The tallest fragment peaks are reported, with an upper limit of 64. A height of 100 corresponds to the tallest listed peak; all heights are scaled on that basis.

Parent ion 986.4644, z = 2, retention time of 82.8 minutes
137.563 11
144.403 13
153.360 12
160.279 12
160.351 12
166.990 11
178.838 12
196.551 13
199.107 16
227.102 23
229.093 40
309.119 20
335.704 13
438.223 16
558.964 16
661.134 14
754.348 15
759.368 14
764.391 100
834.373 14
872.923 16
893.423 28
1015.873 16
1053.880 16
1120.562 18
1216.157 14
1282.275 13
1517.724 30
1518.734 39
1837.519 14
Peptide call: NNPEPWNNLEPTQQYK [probable]
PTMs: none
Chemical formula: C87H126N24O29
Theoretical neutral mass: 1970.9123 Da
Explained intensity: 57%
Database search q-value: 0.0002
Residues whose order the peaks leave open: P3-E4, P5-N7, N8-L9, P11-K16
Fragment assignments:
137.563 11 ?
144.403 13 ?
153.360 12 ?
160.279 12 ?
160.351 12 ?
166.990 11 ?
178.838 12 ?
196.551 13 ?
199.107 16 int(PT)
227.102 23 int(PE)
229.093 40 b2
309.119 20 b3-17
335.704 13 ?
438.223 16 ?
558.964 16 ?
661.134 14 ?
754.348 15 int(PWNNLE)
759.368 14 y12(2+)
764.391 100 y6
834.373 14 ?
872.923 16 ?
893.423 28 y7
1015.873 16 ?
1053.880 16 ?
1120.562 18 y9
1216.157 14 ?
1282.275 13 ?
1517.724 30 y12
1518.734 39 y12 iso1
1837.519 14 ?

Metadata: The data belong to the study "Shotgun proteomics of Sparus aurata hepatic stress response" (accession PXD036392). The sample was obtained from Sparus aurata. Digestion: trypsin. The measurements were made on Q Exactive.